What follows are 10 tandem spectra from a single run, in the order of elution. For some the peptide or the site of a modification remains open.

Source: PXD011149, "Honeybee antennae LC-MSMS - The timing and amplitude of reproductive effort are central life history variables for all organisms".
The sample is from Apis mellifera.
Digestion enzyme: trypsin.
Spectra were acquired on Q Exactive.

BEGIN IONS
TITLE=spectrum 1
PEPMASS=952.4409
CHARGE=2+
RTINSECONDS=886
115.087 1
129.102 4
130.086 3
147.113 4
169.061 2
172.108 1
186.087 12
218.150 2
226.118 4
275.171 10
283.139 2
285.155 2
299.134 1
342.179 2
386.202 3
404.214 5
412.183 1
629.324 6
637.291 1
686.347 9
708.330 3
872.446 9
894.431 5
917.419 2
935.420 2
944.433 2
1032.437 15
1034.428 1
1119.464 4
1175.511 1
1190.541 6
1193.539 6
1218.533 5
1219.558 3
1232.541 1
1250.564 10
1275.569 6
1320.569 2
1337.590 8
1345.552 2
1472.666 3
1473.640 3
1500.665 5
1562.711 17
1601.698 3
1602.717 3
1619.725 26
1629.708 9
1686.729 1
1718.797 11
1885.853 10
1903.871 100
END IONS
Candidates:
1) ANVGPQSGPSDSVGPQEGAK with a sodium ion in place of a proton (+21.982 Da) (unlocalised), probability 90%
Annotation:
- y1+, 147.11
- y2+, 218.15
- y3+, 275.17
- y4+, 404.21
- y6+, 629.32
- y7+, 686.35
- y9+, 872.45
- y12+, 1193.54
- y13+, 1250.56
- y14+, 1337.59
- y16+, 1562.71
- y17+, 1619.73
- y18+, 1718.80
- b2+, 186.09
- b3+, 285.16
- b4+, 342.18
- b11+, 1032.44
- b12+, 1119.46
- b13+, 1218.53
- b14+, 1275.57
- b16+, 1500.67
- b17+, 1629.71
- b18+, 1686.73
- y1-H2O+, 129.10
- y1-NH3+, 130.09
- y4-H2O+, 386.20
- y13-H2O+, 1232.54
- y14-NH3+, 1320.57
- b2-NH3+, 169.06
- b7-NH3+, 637.29
- a13+, 1190.54
- a16+, 1472.67
- p+, 1903.87
- PQ internal, 226.12
- GPQ internal, 283.14
- GPQE internal, 412.18

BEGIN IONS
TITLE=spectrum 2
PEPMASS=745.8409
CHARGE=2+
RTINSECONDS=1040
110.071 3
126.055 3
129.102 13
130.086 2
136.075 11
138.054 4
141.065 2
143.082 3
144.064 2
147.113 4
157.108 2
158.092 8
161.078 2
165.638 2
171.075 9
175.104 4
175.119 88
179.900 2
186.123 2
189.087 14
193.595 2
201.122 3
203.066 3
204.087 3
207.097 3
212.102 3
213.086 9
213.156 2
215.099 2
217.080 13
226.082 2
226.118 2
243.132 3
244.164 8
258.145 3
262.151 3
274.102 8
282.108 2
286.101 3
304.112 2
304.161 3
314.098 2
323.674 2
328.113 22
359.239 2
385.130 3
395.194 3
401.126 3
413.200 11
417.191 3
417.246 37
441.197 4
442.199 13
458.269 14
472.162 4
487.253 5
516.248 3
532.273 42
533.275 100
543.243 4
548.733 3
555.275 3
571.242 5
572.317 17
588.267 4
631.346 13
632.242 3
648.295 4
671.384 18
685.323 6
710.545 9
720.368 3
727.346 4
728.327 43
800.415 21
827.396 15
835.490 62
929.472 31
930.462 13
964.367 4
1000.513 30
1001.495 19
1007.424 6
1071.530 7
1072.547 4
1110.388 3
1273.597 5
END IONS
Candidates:
1) SESDAAEEVNPVSR as its M+1 isotope, probability 99%
Annotation:
- y1+, 175.12
- y2+, 262.15
- y4+, 458.27
- y5+, 572.32
- y6+, 671.38
- y7+, 800.42
- y8+, 929.47
- y9+, 1000.51
- y10+, 1071.53
- y12+, 1273.60
- b2+, 217.08
- b3+, 304.11
- y1-H2O+, 157.11
- y1-NH3+, 158.09
- b3-H2O+, 286.10
- b4-H2O+, 401.13
- b5-H2O+, 472.16
- a2+, 189.09
- SDA internal, 274.10

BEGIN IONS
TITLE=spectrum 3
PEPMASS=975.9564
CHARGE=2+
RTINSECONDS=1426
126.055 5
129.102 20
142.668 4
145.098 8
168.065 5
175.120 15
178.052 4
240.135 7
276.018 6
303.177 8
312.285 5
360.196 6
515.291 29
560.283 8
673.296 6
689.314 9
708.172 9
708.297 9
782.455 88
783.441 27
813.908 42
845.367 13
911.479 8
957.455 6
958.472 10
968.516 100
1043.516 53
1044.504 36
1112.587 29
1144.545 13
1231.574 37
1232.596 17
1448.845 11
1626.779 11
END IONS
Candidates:
1) GTADSSTVSTPSGIEAEAGGR as its M+1 isotope, probability 90%
Annotation:
- y1+, 175.12
- y4+, 360.20
- y6+, 560.28
- y7+, 689.31
- y11+, 1043.52
- y12+, 1144.55
- y13+, 1231.57

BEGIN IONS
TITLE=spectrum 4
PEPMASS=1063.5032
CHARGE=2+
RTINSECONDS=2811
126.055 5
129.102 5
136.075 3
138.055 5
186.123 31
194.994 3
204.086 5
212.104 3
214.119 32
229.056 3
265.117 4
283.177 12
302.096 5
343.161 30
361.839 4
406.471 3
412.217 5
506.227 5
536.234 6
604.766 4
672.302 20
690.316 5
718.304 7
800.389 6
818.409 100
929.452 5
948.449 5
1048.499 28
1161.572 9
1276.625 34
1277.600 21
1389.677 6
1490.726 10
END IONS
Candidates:
1) NVEYETIDITEPGKEMEK as its M+1 isotope, probability 99%
Annotation:
- y4+, 536.23
- y7+, 818.41
- y9+, 1048.50
- y10+, 1161.57
- y11+, 1276.63
- y12+, 1389.68
- y13+, 1490.73
- b2+, 214.12
- b3+, 343.16
- b4+, 506.23
- y1-H2O+, 129.10
- y7-H2O+, 800.39
- y8-H2O+, 929.45
- b6-H2O+, 718.30
- a2+, 186.12
- PGK internal, 283.18
- EPGK internal, 412.22
- PGKEME internal, 672.30
- immonium Y, 136.08

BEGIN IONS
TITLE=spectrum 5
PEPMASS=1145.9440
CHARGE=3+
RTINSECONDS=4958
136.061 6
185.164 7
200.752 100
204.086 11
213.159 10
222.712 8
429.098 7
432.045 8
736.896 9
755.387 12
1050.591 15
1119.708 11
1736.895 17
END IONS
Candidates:
1) VIVGSPAHLGGLQAGDIITQVNDEPVVSSASIYK as its M+1 isotope, probability 60%
Annotation:
- y7+, 755.39
- y10+, 1050.59
- y16+, 1736.90
- b2+, 213.16
- b16++, 736.90
- a2+, 185.16

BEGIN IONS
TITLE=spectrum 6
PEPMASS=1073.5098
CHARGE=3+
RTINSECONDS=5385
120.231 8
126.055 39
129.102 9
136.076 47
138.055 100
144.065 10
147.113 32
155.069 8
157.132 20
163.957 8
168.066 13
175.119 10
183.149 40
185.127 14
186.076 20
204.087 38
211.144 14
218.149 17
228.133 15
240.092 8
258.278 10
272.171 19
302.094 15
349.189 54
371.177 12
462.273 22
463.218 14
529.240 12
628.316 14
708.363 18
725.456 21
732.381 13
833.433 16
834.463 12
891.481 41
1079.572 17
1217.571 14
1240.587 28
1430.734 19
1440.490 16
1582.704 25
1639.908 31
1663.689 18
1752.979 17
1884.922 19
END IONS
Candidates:
1) ALYDVGLTGC[+57.0215]PIYNVNN[+0.9840]NC[+57.0215]STGSTALLMAK, probability 30%
2) ALYDVGLTGC[+57.0215]PIYNVN[+0.9840]NNC[+57.0215]STGSTALLMAK, probability 30%
3) ALYDVGLTGC[+57.0215]PIYNVNNN[+0.9840]C[+57.0215]STGSTALLMAK, probability 25%
Annotation, taking the likeliest candidate:
- y1+, 147.11
- y2+, 218.15
- y3+, 349.19
- y4+, 462.27
- y8+, 834.46
- y9+, 891.48
- y11+, 1079.57
- y15+, 1582.70
- b2+, 185.13
- b4+, 463.22
- b7+, 732.38
- b8+, 833.43
- y1-H2O+, 129.10
- a2+, 157.13
- immonium Y, 136.08

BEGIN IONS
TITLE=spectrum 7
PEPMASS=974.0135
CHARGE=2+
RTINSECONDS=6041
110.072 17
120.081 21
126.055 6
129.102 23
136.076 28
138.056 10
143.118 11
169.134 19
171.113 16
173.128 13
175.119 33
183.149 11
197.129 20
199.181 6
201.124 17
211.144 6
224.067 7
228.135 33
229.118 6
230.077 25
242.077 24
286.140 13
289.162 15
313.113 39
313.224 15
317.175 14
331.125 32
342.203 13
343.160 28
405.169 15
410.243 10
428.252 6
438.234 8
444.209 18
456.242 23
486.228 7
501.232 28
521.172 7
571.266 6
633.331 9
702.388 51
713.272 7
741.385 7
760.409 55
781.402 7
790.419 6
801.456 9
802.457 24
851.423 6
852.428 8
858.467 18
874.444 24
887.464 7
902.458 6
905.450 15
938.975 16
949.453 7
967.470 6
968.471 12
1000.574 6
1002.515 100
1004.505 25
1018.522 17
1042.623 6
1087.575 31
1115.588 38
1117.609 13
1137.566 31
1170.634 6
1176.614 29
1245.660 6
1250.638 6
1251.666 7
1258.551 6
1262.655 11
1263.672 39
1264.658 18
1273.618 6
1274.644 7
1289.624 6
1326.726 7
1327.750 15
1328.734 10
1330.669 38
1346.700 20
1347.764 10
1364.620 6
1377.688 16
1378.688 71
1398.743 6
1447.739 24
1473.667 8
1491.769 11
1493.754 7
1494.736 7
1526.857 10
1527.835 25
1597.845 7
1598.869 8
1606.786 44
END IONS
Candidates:
1) IGGIDIDFLGANPFQGGVR as its M+1 isotope, probability 99%
Annotation:
- y1+, 175.12
- y7+, 760.41
- y8+, 874.44
- y10+, 1002.52
- y11+, 1115.59
- y12+, 1262.66
- y13+, 1377.69
- b2+, 171.11
- b3+, 228.14
- b5+, 456.24
- y12-NH3+, 1245.66
- y16-NH3++, 851.42
- b5-H2O+, 438.23
- a2+, 143.12
- a5+, 428.25
- GID internal, 286.14
- IDI internal, 342.20
- GGID internal, 343.16
- immonium F, 120.08
- y13+ M+1, 1378.69

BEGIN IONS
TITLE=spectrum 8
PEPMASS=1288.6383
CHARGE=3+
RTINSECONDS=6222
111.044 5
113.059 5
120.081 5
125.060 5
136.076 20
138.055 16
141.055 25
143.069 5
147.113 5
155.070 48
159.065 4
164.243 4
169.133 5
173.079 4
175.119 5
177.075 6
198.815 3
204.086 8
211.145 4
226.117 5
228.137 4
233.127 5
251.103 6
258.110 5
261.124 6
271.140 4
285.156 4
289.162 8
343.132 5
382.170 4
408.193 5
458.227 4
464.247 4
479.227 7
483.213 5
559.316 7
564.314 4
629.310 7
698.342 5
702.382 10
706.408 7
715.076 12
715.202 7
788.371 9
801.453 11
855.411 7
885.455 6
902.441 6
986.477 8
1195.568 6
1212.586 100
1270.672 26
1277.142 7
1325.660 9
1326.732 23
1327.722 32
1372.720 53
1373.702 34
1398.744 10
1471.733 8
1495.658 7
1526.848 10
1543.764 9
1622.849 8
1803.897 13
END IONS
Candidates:
1) N[+0.9840]GVQLYQQDLLSNTDKELPYFALPETYYGNQLK, probability 50%
2) NGVQLYQQDLLSN[+0.9840]TDKELPYFALPETYYGNQLK, probability 20%
3) NGVQLYQ[+0.9840]QDLLSNTDKELPYFALPETYYGNQLK, probability 5%
4) NGVQLYQQ[+0.9840]DLLSNTDKELPYFALPETYYGNQLK, probability 5%
Annotation, taking the likeliest candidate:
- y1+, 147.11
- y5+, 559.32
- y7+, 885.46
- y8+, 986.48
- y10+, 1212.59
- y11+, 1325.66
- y13+, 1543.76
- y15+, 1803.90
- y15++, 902.44
- y10-NH3+, 1195.57
- b4-H2O+, 382.17
- GVQ internal, 285.16
- PYFA internal, 479.23
- immonium F, 120.08
- immonium Y, 136.08

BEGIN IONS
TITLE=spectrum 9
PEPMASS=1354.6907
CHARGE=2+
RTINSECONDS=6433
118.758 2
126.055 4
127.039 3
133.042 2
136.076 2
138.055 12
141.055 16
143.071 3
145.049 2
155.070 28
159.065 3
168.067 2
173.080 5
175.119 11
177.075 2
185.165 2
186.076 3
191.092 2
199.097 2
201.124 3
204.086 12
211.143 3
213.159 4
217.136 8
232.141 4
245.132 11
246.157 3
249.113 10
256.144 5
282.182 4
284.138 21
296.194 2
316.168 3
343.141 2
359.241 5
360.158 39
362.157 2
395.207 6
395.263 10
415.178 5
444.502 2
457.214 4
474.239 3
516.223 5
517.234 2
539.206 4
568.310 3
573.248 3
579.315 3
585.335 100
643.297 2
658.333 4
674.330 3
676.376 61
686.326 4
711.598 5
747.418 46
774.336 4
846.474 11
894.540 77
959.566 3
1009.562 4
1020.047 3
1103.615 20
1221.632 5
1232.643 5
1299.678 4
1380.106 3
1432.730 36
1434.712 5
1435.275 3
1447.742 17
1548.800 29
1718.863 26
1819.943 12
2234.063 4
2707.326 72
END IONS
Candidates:
1) MLDIPWMTGITSQEGSLVAPALYGR as its M+2 isotope, probability 99%
Annotation:
- y1+, 175.12
- y2+, 232.14
- y3+, 395.21
- y5+, 579.32
- y6+, 676.38
- y7+, 747.42
- y8+, 846.47
- y9+, 959.57
- y11+, 1103.62
- y12+, 1232.64
- y14+, 1447.74
- y15+, 1548.80
- y18+, 1819.94
- b2+, 245.13
- b3+, 360.16
- a2+, 217.14
- PAL internal, 282.18
- PWM internal, 415.18
- PWMT internal, 516.22
- PWMTG internal, 573.25
- immonium Y, 136.08

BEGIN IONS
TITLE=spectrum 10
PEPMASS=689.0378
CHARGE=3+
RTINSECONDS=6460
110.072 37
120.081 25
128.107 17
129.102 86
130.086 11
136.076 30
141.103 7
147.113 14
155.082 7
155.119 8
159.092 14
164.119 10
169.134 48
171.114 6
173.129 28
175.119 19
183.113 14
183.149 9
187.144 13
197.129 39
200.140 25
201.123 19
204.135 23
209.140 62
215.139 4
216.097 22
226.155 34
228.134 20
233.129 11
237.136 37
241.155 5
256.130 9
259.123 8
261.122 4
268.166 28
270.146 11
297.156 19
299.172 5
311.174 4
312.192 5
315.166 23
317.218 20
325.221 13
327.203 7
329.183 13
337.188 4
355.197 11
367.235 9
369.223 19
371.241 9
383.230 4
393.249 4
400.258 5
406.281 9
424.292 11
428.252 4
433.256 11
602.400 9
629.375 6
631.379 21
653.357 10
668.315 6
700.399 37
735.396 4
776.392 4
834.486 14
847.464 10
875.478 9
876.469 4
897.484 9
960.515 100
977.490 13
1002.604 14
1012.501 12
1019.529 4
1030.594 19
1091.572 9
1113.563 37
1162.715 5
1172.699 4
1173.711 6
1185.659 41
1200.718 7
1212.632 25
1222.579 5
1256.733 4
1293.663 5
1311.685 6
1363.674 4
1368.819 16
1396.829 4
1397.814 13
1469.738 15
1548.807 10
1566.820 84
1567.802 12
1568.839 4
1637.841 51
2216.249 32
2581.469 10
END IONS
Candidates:
1) VTNIAPGTVVTDMITNVLGK, carrying a sodium ion in place of a proton (+21.982 Da) at an undetermined site, probability 90%
Annotation:
- y1+, 147.11
- y2+, 204.14
- y3+, 317.22
- y6+, 631.38
- y9+, 1012.50
- y10+, 1113.56
- y11+, 1212.63
- y12+, 1311.69
- y14+, 1469.74
- y14++, 735.40
- y15+, 1566.82
- y16+, 1637.84
- b2+, 201.12
- b3+, 315.17
- b4+, 428.25
- b7+, 653.36
- y1-H2O+, 129.10
- y1-NH3+, 130.09
- y12-H2O+, 1293.66
- y15-H2O+, 1548.81
- b2-H2O+, 183.11
- b3-H2O+, 297.16
- a2+, 173.13
- a4+, 400.26
- PGT internal, 256.13
- NIA internal, 299.17
- NVL internal, 327.20
- TNI internal, 329.18
- PGTV internal, 355.20